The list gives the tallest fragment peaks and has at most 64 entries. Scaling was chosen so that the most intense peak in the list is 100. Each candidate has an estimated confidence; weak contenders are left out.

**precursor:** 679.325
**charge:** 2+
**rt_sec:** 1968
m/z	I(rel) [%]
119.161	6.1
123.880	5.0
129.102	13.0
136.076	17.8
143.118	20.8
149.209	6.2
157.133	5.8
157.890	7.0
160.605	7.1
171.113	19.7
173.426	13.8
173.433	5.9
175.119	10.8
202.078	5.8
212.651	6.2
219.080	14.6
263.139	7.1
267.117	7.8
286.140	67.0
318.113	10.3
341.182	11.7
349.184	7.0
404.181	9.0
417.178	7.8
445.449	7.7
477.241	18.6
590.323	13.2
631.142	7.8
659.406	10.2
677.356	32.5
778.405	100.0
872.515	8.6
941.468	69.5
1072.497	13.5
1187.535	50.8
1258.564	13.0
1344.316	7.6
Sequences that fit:
1. VADMYTSLQSSR	confident
PTMs: none; Elemental formula: C56H92N16O21S; Monoisotopic mass: 1356.6344 Da; Intensity explained: 73%; Backbone bonds with an ion: 10 of 11; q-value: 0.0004; Source protein: Isovaleryl-CoA dehydrogenase, mitochondrial (Q0MX57); Residues: 313-324; Measured neutral mass: 1356.635 Da; Order not shown by the fragments: none
Ions assigned: 175.119 -> y1, 349.184 -> y3, 477.241 -> y4, 590.323 -> y5, 677.356 -> y6, 778.405 -> y7, 941.468 -> y8, 1072.497 -> y9, 1187.535 -> y10, 1258.564 -> y11, 171.113 -> b2, 286.140 -> b3, 417.178 -> b4, 143.118 -> a2, 318.113 -> internal-ADM, 136.076 -> imm. Y

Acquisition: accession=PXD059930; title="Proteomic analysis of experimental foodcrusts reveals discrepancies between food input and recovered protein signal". Foodcrust extracted in 6 M GuHCl, reduced/alkylated (TCEP/CAA), SP3 bead clean-up, trypsin digestion, C18 ZipTip desalting; nanoLC C18 on Orbitrap Fusion, positive mode DDA top12, HCD. Digest: trypsin. Instrument: Orbitrap Fusion (fragmentation by HCD).